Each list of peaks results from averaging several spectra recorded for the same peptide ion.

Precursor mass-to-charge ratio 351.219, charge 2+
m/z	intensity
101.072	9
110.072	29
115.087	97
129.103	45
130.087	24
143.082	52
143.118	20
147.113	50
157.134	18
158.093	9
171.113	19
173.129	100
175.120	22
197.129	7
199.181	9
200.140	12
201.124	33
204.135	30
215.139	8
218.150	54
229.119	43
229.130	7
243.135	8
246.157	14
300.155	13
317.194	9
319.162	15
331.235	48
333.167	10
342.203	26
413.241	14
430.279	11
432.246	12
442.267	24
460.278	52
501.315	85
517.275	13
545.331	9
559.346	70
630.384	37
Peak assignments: 175.120 = y1+ +R | 246.157 = y2+ +A | 317.194 = y3+ +A | 430.279 = y4+ +L | 501.315 = y5+ +A | 201.124 = b2+ +TV | 158.093 = y1-NH3+ | 229.130 = y2-NH3+ | 173.129 = a2+
Possible identities:
  TVALAAR | fair, 65%
  VTALAAR | speculative, 30%

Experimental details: Organism: Escherichia coli. Fragmentation was carried out by HCD.